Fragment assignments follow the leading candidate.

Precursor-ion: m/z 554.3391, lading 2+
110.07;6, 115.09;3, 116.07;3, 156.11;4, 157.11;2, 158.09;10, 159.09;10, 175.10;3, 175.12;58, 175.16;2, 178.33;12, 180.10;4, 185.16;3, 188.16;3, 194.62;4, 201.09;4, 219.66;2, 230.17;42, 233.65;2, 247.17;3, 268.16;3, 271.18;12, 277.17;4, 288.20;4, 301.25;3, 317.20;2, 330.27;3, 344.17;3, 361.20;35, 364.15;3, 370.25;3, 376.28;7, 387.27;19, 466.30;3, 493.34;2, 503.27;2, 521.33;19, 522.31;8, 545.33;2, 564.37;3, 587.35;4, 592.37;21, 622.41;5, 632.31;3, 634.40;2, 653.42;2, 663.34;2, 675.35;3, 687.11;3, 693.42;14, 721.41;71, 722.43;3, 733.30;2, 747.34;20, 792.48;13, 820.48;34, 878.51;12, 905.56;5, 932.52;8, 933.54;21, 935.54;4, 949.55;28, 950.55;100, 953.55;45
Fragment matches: 175.12 y1 +R, 288.20 y2 +L, 387.27 y3 +V, 587.35 y5 +AE, 521.33 b2 +K[+229.1629]Y, 592.37 b3 +A, 721.41 b4 +E, 820.48 b5 +V, 157.11 y1-H2O, 158.09 y1-NH3, 271.18 y2-NH3, 370.25 y3-NH3, 330.27 a1, 493.34 a2, 564.37 a3, 693.42 a4, 792.48 a5, 545.33 prec-H2O++, 201.09 internal-AE, 364.15 internal-YAE, 230.17 intact tag
Interpretation: K[+229.1629]YAEVLR
Match probability: 0.40
Neutral mass: 1106.664 Da

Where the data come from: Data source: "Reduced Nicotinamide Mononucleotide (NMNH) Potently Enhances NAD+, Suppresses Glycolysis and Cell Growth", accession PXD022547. The sample derives from Homo sapiens. Proteolysis was carried out with trypsin. The measurements used Orbitrap Fusion Lumos as the mass spectrometer and HCD for fragmentation.